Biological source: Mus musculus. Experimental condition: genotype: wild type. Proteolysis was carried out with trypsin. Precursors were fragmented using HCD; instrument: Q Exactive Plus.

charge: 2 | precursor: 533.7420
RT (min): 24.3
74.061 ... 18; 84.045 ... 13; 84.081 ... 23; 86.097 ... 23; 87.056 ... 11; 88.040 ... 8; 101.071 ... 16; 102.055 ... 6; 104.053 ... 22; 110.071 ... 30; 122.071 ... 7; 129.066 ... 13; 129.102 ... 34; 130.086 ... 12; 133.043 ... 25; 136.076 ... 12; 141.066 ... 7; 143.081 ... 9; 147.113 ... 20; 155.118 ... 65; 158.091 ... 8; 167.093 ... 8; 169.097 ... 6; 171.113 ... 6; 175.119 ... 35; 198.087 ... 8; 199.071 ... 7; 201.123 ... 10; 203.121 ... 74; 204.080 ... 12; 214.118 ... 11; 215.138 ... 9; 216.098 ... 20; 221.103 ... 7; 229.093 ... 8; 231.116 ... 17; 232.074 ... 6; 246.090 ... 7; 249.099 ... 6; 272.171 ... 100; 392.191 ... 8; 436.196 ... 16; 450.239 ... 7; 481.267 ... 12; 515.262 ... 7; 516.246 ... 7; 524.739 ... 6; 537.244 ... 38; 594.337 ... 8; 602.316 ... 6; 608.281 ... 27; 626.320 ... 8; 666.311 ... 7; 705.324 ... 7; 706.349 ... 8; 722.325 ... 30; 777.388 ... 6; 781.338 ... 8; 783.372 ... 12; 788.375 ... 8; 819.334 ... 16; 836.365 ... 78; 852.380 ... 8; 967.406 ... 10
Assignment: VMNNATC[+57.0215]TR 99%
Modified residues: carbamidomethylation on C7; Molecular formula: C40H71N15O15S2; Precursor mass error: -0.1 ppm; Matched intensity: 40%; Backbone bonds with an ion: 7 of 8; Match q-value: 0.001; Protein's organism: Mus musculus; Precursor neutral mass: 1065.469 Da; Stretches of unproven order: C7-T8
Ion assignments: 175.119 is y1 | 436.196 is y3 | 537.244 is y4 | 608.281 is y5 | 722.325 is y6 | 836.365 is y7 | 967.406 is y8 | 231.116 is b2 | 158.091 is y1-NH3 | 819.334 is y7-NH3 | 203.121 is a2 | 524.739 is prec-H2O++ | 74.061 is imm(T) | 87.056 is imm(N) | 104.053 is imm(M) | 133.043 is imm(C(cam))